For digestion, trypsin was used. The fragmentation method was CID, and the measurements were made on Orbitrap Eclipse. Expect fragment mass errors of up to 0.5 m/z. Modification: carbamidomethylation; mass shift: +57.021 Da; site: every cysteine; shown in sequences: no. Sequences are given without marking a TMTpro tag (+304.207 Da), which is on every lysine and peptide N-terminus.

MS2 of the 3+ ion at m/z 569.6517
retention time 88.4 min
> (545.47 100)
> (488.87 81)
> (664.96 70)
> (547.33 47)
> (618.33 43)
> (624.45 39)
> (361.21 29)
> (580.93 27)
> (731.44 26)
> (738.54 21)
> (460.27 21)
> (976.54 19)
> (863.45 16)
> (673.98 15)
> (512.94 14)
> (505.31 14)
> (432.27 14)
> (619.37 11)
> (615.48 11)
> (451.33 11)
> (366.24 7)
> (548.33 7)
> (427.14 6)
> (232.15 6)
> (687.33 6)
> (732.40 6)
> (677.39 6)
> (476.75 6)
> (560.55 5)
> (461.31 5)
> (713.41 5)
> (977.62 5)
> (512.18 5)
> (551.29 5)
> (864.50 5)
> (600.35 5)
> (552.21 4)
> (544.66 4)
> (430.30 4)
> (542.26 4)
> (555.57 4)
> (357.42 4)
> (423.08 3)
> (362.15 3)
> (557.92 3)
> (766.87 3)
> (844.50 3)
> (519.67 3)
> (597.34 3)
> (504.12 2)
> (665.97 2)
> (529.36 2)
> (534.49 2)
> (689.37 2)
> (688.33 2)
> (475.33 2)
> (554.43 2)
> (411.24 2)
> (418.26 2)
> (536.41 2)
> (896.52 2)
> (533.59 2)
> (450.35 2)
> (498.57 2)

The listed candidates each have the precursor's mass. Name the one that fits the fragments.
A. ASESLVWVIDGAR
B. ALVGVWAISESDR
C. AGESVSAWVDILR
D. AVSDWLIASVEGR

D.

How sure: 99%
Ion assignments:
- b7^2, 545.47
- b6^2, 488.87
- b10-18^2, 664.96
- y5, 547.33
- y6, 618.33
- b9^2, 624.45
- y3, 361.21
- b8^2, 580.93
- y7, 731.44
- b11^2, 738.54
- y4, 460.27
- b6, 976.54
- b5, 863.45
- b10^2, 673.98
- b5^2, 432.27
- y6 isotope, 619.37
- b9-18^2, 615.48
- y7^2, 366.24
- y5 isotope, 548.33
- y2, 232.15
- y7 isotope, 732.40
- b4, 677.39
- y4 isotope, 461.31
- y7-18, 713.41
- b6 isotope, 977.62
- b5 isotope, 864.50
- y6-18, 600.35
- y3 isotope, 362.15
- y8, 844.50
- b2, 475.33